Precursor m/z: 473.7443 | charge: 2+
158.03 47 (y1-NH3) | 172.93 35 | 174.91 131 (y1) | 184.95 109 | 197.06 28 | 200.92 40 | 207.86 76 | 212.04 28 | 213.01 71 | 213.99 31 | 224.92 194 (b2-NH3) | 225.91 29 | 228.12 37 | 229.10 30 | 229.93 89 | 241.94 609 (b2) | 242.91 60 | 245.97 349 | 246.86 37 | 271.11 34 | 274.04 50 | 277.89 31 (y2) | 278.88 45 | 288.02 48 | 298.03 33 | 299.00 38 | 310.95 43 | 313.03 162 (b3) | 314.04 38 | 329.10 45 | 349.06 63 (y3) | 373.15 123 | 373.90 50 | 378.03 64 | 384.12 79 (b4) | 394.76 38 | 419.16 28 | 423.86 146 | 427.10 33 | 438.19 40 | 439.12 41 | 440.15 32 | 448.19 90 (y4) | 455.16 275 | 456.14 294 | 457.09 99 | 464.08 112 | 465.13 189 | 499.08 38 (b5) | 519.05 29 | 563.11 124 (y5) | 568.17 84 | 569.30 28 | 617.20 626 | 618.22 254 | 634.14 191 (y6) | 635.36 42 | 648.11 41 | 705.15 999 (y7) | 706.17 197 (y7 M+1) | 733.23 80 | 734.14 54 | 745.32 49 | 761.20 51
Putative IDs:
- LQAADVACR	very strong, 99%
Theoretical neutral mass: 945.4702 Da; Explained intensity: 41%; Bonds covered: 7 of 8; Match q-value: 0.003; Protein match: Glutamate 5-kinase (proB, P0A7B7); Species: Escherichia coli; Observed mass: 945.474 Da; Order taken from the database: L1-Q2

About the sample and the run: Sample organism: Escherichia coli. Conditions of this sample: material: cells. Protein cleavage by trypsin. Data were collected with CID fragmentation on LTQ Orbitrap Elite. Fragment tolerance: 0.5 m/z.